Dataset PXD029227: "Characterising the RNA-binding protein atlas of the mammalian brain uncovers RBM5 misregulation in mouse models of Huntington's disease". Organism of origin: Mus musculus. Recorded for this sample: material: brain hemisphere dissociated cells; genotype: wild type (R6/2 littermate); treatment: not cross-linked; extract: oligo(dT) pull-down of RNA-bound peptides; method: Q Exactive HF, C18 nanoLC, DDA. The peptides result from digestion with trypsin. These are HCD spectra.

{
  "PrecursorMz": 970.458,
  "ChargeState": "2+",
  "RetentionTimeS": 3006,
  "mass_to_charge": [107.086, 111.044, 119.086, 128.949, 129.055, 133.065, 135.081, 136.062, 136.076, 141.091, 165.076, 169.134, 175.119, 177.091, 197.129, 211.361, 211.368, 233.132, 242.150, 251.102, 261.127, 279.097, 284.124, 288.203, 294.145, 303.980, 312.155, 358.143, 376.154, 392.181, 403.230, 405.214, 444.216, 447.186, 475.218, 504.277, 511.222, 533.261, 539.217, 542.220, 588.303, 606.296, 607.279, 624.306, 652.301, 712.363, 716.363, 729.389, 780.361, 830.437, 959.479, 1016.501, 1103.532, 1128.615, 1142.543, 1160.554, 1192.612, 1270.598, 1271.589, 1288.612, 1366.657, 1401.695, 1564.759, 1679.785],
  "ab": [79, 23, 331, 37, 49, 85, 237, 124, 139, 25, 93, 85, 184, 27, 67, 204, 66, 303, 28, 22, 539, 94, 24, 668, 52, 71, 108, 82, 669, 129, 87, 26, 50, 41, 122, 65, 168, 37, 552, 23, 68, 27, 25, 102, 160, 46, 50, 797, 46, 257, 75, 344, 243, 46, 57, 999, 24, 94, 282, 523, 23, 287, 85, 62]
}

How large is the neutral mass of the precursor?
(m/z − 1.00728) × 2 = 1938.901 Da.

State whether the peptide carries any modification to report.
Yes, it is modified: oxidation on M1.

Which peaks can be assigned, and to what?
immonium Y (136.076); y1 (175.119); b2-CH4SO (197.129); a2 (233.132); internal-LQ (242.150); internal-DY-CO (251.102); b2 (261.127); internal-DY (279.097); y2 (288.203); b3-CH4SO (312.155); b3-H2O (358.143); b3 (376.154); internal-LDY (392.181); y3 (403.230); internal-YLQ (405.214); b4-CH4SO (475.218); y4 (504.277); a4 (511.222); b4 (539.217); b5-CH4SO (588.303); a5 (624.306); b5 (652.301); y6-NH3 (712.363); b6-CH4SO (716.363); y6 (729.389); b6 (780.361); y7 (830.437); y8 (959.479); y9 (1016.501); y10 (1103.532); y11-H2O (1142.543); y11 (1160.554); y12-H2O (1270.598); y12-NH3 (1271.589); y12 (1288.612); y13 (1401.695); y14 (1564.759); y15 (1679.785)

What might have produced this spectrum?
M[+15.9949]LDYLQGSGETPQTDIR (0.99)

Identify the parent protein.
Neutral alpha-glucosidase AB (Ganab, Q8BHN3), residues 338 to 354.

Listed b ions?
b2, b3, b4, b5 and b6.

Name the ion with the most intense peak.
m/z 1160.554 = y11; the last 11 residues (GSGETPQTDIR), charge 1+.

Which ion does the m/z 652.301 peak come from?
m/z: 652.301 | Ion: b5 | Description: the first 5 residues (MLDYL), charge 1+